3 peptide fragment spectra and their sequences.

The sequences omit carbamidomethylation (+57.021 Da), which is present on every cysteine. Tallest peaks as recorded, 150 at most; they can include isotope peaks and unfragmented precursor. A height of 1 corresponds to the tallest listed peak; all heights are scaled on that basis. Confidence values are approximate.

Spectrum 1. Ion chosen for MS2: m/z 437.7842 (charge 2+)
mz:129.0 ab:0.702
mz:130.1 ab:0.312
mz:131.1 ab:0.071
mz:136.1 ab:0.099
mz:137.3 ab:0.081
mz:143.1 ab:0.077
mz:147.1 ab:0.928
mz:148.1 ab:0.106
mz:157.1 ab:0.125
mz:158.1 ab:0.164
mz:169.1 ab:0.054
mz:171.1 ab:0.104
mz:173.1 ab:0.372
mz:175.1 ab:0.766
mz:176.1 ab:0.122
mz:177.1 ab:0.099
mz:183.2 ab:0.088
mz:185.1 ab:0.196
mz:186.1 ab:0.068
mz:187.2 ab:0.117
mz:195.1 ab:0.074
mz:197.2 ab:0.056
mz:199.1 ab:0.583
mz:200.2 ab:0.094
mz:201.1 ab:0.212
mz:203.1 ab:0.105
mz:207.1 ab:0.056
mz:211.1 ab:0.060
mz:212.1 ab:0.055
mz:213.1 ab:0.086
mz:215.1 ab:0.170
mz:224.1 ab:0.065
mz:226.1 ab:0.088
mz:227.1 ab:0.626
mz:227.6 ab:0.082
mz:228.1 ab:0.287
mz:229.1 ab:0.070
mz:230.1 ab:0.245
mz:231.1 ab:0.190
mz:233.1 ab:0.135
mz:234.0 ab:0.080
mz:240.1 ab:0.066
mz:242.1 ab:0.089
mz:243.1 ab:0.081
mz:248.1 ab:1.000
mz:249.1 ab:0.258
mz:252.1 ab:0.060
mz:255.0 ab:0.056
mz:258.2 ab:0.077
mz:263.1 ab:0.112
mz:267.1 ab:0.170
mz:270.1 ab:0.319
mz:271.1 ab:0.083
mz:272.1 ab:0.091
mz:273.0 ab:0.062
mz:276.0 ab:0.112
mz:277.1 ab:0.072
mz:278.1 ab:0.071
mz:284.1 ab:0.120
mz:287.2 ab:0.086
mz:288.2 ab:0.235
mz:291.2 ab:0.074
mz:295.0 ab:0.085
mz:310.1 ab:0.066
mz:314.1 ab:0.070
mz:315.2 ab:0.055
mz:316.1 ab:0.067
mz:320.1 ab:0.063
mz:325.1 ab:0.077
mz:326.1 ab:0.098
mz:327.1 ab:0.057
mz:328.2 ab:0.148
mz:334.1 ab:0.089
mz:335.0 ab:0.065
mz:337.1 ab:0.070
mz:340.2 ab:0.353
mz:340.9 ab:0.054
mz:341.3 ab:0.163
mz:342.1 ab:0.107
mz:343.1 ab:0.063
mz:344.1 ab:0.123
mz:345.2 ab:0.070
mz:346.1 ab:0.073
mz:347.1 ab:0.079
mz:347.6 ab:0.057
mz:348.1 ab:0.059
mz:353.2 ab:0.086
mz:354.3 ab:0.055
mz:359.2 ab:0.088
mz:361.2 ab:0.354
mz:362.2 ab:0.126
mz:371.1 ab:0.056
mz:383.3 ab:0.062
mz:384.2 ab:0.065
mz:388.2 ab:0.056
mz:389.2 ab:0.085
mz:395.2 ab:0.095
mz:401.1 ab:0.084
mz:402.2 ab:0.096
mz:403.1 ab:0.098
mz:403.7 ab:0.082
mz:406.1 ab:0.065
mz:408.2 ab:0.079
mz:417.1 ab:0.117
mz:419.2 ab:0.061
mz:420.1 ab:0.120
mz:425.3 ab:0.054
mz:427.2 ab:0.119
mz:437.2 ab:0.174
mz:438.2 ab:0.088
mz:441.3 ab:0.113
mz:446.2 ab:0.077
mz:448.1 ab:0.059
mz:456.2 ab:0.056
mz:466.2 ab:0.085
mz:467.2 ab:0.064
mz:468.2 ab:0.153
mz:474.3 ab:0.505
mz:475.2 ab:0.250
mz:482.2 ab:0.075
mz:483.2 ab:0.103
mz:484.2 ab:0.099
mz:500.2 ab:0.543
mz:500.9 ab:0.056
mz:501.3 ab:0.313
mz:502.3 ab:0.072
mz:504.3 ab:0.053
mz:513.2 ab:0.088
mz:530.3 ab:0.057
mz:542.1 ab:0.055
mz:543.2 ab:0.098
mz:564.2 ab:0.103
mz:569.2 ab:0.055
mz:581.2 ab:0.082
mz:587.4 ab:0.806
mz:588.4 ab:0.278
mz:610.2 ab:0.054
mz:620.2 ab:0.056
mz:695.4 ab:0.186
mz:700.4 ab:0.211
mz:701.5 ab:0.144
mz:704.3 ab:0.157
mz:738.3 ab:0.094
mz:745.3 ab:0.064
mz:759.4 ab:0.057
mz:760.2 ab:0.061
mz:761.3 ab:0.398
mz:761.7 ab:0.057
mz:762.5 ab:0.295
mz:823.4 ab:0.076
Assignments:
129.0,y1-H2O
147.1,y1
157.1,b2-H2O
175.1,b2
230.1,y2-H2O
248.1,y2
270.1,b3-H2O
288.2,b3
361.2,y3
362.2,y3 M+1
401.1,b4
474.3,y4
587.4,y5
588.4,y5 M+1
Possible sequences:
1. SSIILITK (99%)
Order taken from the database: none

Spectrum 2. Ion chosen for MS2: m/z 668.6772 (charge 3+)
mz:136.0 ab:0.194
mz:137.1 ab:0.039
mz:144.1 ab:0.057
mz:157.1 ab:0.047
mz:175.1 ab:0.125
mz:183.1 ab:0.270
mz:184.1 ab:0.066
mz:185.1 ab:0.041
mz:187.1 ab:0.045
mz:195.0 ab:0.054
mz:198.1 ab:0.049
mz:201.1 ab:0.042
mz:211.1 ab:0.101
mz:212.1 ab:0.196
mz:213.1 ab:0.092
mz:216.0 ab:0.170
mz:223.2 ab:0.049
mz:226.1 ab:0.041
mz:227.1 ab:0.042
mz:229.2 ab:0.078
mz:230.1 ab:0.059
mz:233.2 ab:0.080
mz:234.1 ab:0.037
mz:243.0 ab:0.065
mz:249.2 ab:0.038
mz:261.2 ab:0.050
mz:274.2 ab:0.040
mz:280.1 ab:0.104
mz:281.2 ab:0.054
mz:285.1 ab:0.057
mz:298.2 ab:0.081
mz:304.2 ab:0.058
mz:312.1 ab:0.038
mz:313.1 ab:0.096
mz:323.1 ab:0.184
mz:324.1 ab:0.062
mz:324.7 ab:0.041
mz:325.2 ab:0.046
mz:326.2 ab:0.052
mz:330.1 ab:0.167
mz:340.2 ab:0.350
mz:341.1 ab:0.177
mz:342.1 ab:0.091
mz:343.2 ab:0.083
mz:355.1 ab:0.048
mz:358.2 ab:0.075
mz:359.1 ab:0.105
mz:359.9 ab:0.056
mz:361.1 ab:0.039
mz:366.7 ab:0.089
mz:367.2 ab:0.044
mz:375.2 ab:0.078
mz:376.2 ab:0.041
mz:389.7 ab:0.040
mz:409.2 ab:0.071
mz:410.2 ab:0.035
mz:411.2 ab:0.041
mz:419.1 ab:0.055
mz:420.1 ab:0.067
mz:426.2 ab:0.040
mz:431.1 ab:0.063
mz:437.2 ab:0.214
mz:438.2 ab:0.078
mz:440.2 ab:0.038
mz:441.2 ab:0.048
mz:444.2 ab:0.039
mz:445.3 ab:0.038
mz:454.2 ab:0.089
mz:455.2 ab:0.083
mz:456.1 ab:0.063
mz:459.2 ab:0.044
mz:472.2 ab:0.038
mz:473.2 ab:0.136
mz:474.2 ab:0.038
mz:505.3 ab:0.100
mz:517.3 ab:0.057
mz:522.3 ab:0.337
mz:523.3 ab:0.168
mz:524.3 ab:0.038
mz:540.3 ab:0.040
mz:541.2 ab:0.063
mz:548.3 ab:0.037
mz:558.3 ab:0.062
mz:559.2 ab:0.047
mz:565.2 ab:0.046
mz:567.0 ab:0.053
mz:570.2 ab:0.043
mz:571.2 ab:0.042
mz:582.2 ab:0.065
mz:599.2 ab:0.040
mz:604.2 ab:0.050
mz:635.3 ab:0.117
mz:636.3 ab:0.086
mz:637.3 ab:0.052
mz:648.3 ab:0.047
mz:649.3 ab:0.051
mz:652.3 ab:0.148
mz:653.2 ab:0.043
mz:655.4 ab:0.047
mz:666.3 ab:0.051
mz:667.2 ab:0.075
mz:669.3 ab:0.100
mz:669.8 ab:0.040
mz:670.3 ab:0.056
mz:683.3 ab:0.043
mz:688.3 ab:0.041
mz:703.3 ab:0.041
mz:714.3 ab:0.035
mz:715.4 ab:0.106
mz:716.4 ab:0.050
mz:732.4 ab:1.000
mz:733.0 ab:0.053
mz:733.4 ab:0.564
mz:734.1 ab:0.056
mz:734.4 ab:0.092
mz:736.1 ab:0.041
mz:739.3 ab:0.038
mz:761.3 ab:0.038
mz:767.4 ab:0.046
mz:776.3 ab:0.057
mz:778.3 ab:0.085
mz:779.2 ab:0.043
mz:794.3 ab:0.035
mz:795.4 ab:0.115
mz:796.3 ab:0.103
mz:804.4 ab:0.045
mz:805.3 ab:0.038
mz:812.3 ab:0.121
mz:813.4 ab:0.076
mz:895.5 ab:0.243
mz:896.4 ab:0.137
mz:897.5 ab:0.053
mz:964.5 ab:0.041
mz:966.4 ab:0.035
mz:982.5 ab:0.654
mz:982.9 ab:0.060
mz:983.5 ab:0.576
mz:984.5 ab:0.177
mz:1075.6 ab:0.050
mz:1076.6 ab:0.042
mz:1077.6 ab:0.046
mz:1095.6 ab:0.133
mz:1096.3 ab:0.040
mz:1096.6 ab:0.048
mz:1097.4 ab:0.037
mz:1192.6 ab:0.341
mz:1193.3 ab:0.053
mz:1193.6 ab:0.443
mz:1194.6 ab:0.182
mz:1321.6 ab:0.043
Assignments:
136.0,Y immonium
144.1,b1
175.1,y1
274.2,y2
359.1,b3
366.7,y6 2+
375.2,y3
473.2,b4
474.2,b4 M+1
505.3,y4-NH3
522.3,y4
548.3,y9 2+
570.2,b5
635.3,y5
666.3,b6-H2O
715.4,y6-NH3
716.4,y6-NH3 M+1
732.4,y6
795.4,b7-NH3
812.3,b7
813.4,b7 M+1
895.5,y7
896.4,y7 M+1
982.5,y8
1095.6,y9
1192.6,y10
Possible sequences:
1. [Acetyl]-TSQNPNQPISYPIFTVR (99%)
Order taken from the database: S2-Q3, N6-Q7

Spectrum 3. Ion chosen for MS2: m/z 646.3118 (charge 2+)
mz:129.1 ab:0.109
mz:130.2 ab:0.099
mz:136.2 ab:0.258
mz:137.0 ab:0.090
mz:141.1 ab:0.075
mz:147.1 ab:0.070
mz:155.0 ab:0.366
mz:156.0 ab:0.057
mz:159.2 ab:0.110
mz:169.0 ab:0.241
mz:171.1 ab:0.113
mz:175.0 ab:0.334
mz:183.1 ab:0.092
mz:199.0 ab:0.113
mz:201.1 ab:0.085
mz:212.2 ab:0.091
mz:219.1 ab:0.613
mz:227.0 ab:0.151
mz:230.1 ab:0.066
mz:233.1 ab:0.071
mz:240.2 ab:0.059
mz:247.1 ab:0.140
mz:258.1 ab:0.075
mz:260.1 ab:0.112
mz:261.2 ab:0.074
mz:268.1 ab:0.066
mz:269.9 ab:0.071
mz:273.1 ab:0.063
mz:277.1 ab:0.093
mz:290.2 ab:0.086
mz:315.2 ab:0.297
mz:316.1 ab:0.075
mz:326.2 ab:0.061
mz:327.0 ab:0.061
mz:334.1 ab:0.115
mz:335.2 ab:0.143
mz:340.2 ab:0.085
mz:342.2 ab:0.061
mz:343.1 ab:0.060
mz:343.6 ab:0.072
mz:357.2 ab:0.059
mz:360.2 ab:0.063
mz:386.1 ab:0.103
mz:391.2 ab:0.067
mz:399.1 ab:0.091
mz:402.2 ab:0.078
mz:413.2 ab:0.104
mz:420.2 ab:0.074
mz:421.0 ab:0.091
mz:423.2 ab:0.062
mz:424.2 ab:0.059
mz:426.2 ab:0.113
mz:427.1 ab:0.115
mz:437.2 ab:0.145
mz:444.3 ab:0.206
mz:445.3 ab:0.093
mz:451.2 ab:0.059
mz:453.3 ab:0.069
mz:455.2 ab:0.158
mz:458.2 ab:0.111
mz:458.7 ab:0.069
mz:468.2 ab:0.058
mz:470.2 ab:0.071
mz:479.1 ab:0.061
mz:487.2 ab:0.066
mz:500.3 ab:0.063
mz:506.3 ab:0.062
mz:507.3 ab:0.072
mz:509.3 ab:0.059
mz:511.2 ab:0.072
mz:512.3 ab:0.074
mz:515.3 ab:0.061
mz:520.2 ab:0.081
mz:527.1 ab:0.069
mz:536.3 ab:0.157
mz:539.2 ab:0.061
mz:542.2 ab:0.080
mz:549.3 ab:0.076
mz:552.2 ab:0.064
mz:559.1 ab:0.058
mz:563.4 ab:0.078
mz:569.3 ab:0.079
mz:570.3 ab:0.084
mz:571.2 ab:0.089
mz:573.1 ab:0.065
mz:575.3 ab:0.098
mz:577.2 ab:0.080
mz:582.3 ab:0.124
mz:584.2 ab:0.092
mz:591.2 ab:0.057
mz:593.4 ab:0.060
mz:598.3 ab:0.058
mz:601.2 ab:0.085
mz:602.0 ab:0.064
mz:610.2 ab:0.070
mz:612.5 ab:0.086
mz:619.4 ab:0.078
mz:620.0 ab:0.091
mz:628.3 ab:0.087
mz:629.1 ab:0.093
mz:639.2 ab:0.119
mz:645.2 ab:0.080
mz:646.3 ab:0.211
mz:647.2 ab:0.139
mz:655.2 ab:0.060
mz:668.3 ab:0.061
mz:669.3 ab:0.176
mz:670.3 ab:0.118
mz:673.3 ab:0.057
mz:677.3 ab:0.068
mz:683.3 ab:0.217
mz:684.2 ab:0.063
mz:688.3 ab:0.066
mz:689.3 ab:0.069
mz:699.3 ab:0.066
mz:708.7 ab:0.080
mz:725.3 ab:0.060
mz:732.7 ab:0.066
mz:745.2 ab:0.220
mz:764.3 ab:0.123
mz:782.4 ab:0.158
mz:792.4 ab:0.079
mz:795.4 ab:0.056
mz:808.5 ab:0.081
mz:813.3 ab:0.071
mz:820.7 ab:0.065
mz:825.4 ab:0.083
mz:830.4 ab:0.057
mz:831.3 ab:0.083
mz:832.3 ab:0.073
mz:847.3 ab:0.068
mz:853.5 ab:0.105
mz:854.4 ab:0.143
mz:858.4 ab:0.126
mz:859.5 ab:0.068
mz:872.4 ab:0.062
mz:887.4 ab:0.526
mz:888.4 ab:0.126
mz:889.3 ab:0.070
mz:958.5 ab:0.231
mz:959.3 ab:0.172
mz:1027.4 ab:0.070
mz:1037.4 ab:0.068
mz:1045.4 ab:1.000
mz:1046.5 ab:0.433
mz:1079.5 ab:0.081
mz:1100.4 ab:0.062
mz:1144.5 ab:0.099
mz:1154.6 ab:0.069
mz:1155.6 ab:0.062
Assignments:
175.0,y1
219.1,a2
247.1,b2
273.1,y2-NH3
290.2,y2
334.1,b3
420.2,y3-NH3
437.2,y3
444.3,y7 2+ or b5-H2O
536.3,y4
591.2,b6-H2O
683.3,y5
684.2,y5 M+1
830.4,y6
887.4,y7
888.4,y7 M+1
958.5,y8
959.3,y8 M+1
1045.4,y9
1046.5,y9 M+1
1144.5,y10
Possible sequences:
1. M[Oxidation]VSAGFFVFDR (99%)
Order taken from the database: none

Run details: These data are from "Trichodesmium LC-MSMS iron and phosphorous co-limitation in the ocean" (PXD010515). The sample originates from Trichodesmium erythraeum IMS101. Experimental condition: strain: IMS101. Digestion protease: trypsin. Measured on Orbitrap Fusion. The fragment scans are low resolution (about ±0.5 m/z).